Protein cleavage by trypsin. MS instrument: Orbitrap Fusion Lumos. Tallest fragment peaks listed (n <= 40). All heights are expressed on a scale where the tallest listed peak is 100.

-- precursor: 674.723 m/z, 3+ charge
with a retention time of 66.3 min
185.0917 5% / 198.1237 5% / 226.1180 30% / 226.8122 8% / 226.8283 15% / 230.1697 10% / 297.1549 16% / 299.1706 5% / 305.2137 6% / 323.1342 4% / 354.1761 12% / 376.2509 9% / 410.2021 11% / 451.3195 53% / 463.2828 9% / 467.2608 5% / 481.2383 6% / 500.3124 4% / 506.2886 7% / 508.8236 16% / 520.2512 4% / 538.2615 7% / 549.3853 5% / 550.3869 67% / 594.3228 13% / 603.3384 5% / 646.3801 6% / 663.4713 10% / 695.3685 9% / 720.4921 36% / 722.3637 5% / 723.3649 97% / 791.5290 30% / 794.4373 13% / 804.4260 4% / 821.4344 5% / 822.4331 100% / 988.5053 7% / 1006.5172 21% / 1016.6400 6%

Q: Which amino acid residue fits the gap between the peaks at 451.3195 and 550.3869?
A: The residue mass of valine (V) is 99.0684, which matches the gap of 99.0674.

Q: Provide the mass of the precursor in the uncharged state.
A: By the relation M = (m/z − 1.00728) × 3, M is 2021.147 Da.

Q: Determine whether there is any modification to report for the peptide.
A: Yes; a TMTpro tag on the N-terminus and a TMTpro tag on K14.

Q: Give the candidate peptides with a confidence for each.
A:
1. (tmtpro)-ASMEVPSPQAGIVK(tmtpro) - 99%

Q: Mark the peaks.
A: 185.0917 -> PS internal; 198.1237 -> PQ-CO internal; 226.1180 -> PQ internal; 297.1549 -> PQA internal; 305.2137 -> tag ion; 354.1761 -> PQAG internal; 376.2509 -> b(1); 410.2021 -> PSPQ internal; 451.3195 -> y(1); 463.2828 -> b(2); 467.2608 -> PQAGI internal; 481.2383 -> PSPQA internal; 500.3124 -> y(7)-NH3^2+; 508.8236 -> y(7)^2+; 538.2615 -> PSPQAG internal; 550.3869 -> y(2); 594.3228 -> b(3); 663.4713 -> y(3); 695.3685 -> a(4); 720.4921 -> y(4); 723.3649 -> b(4); 791.5290 -> y(5); 794.4373 -> a(5); 804.4260 -> b(5)-H2O; 822.4331 -> b(5); 988.5053 -> b(7)-H2O; 1006.5172 -> b(7); 1016.6400 -> y(7)